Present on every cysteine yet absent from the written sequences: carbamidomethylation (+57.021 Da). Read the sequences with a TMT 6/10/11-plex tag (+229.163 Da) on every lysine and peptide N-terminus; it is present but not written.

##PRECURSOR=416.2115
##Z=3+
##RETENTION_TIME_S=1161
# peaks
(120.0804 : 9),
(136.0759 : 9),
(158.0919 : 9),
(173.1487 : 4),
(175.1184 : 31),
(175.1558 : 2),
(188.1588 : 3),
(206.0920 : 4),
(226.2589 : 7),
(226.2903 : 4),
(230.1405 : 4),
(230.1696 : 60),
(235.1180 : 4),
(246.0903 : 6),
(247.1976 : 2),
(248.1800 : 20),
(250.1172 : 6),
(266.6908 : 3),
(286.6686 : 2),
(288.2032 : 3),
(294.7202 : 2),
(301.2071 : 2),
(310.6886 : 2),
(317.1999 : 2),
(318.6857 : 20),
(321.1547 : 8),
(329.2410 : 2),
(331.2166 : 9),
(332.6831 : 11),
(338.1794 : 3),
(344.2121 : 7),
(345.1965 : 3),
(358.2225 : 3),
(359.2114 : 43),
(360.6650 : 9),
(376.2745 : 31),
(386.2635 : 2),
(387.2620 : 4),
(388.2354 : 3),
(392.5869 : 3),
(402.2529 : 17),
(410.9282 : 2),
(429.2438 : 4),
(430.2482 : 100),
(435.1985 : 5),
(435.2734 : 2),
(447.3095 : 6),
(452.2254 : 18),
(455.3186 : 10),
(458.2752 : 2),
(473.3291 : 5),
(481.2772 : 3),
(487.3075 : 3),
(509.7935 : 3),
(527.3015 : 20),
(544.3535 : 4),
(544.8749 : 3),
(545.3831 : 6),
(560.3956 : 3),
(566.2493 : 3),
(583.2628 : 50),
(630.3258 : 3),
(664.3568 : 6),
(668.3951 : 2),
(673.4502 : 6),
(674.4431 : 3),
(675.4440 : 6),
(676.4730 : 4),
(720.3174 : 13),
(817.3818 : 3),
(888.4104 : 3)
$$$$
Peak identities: 175.12: y1, 338.18: y2, 452.23: y3, 583.26: y4, 720.32: y5, 360.67: y5^2, 817.38: y6, 888.41: y7, 359.21: b1, 430.25: b2, 527.30: b3, 664.36: b4, 332.68: b4^2, 158.09: y1-NH3, 321.15: y2-NH3, 435.20: y3-NH3, 331.22: a1, 402.25: a2, 235.12: internal PH, 246.09: internal MN, 136.08: immonium Y, 230.17: cleaved tag
Top candidate: EAPHMNYR
Estimated probability: 99%
Other contenders: -
PTMs: only the fixed ones
Chemical formula: C51[13C]4H84N15[15N]O15S
Precursor error: -0.0 ppm
Explained intensity: 64%
Cleavages seen: 7 of 7
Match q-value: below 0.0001
Measured neutral mass: 1245.613 Da
Order not shown by the fragments: none

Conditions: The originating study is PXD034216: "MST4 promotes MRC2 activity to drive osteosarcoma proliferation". Species: Homo sapiens. Conditions of this sample: strain: SaOS-2; material: osteosarcoma cells; tmt mix: MST4 overexpression and empty vector control, three replicates each. Protease used: trypsin. Acquisition details: instrument Orbitrap Fusion, fragmentation HCD.